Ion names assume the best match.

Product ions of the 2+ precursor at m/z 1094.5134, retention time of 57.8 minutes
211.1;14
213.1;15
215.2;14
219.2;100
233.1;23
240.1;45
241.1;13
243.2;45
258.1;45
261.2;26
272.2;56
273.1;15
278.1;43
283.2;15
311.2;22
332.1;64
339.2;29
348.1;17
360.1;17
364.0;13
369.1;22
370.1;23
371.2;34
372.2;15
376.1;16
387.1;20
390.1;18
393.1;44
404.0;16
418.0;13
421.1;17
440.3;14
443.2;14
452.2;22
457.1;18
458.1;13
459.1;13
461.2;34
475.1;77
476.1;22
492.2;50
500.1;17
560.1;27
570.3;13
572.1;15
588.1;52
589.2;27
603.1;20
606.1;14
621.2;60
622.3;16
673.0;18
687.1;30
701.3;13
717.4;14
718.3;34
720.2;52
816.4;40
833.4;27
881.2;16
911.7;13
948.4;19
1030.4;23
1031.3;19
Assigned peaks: 278.1: y2 +MK | 393.1: y3 +D | 492.2: y4 +V | 621.2: y5 +E | 720.2: y6 +V | 833.4: y7 +I | 948.4: y8 +D | 219.2: b2 +AF | 332.1: b3 +L | 461.2: b4 +E | 718.3: b6 +QE | 376.1: y3-NH3 | 475.1: y4-NH3 | 816.4: y7-NH3 | 443.2: b4-H2O | 701.3: b6-NH3 | 476.1: y4-NH3 isotope | 622.3: y5 isotope
Candidates, best first:
1. AFLEQEYPDFDIVEVDMK	99%
Modifications: none; Elemental formula: C100H146N20O33S; Monoisotopic mass: 2187.0082 Da; Precursor error: +1.9 ppm; Explained intensity: 42%; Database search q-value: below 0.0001; Protein: Putative pyruvyl transferase EpsI (epsI, P71058); Taxon: Bacillus subtilis; Neutral mass: 2187.012 Da

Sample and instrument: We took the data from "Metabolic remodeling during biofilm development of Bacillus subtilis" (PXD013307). The sample is from Bacillus subtilis subsp. subtilis NCIB 3610 = ATCC 6051 = DSM 10. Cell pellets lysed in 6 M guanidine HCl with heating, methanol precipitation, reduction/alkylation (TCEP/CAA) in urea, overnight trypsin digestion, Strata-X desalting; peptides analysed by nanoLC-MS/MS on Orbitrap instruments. The sample: strain: NCIB 3610; material: pellicle biofilm cells; time: 28 h. enzyme=trypsin. The technique used to fragment the peptides was HCD. Expect fragment mass errors of up to 0.5 m/z.